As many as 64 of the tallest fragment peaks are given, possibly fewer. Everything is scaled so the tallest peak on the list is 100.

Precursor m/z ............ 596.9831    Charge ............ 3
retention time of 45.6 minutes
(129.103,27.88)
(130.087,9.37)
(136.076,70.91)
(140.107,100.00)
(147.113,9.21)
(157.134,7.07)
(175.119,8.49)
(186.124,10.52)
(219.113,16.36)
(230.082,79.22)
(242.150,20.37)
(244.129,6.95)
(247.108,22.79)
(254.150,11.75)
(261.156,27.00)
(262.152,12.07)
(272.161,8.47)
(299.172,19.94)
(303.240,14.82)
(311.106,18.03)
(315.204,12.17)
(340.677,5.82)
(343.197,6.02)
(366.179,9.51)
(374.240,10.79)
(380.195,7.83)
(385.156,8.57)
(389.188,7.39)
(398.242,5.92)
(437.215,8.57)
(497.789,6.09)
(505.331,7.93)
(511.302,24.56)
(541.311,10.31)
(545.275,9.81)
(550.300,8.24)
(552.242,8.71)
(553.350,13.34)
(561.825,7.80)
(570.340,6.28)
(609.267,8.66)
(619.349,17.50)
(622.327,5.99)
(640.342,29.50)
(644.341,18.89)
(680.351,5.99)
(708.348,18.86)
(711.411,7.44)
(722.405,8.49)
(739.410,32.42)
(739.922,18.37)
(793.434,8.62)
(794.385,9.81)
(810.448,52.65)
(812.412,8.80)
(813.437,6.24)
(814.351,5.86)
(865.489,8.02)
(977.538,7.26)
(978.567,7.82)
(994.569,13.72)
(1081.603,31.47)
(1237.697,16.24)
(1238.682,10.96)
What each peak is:
y1 147.113
y2 261.156
y3 374.240
y4 511.302
y5 640.342
y6 739.410
y7 810.448
y8 994.569
y8++ 497.789
y9 1081.603
y11 1237.697
y11++ 619.349
y12++ 711.411
y13++ 739.922
y14++ 813.437
b2 311.106
b5 609.267
y1-H2O 129.103
y1-NH3 130.087
y2-NH3 244.129
y5-H2O 622.327
y8-NH3 977.538
b2-CH4SO 247.108
b5-CH4SO 545.275
b6-CH4SO 644.341
b7-H2O++ 389.188
internal GK[Propionyl] 242.150
internal SK[Propionyl]-H2O 254.150
internal SK[Propionyl] 272.161
internal GK[Propionyl]G 299.172
internal SK[Propionyl]A 343.197
internal VEH 366.179
internal EHI 380.195
internal GK[Propionyl]GV 398.242
internal AVEH 437.215
imm Y 136.076
Match: YM[Oxidation]GK[Propionyl]GVSK[Propionyl]AVEHINK (90%)
Elemental formula: C79H129N21O24S; Calculated mass: 1787.9240 Da; Mass error: +1.9 ppm; Share of listed intensity explained: 59%; Cleavages seen: 14 of 14; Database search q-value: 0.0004; Taxon: Homo sapiens; Neutral mass: 1787.927 Da; Order not fixed by the main ion series: none

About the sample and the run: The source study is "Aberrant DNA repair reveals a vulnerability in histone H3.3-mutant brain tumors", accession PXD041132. In terms of species, the sample is from Homo sapiens. Recorded for this sample: strain: U2OS; material: cells (histone gel bands from total extract). Digestion enzyme: trypsin. Spectra were acquired by HCD fragmentation; the instrument was Q Exactive HF.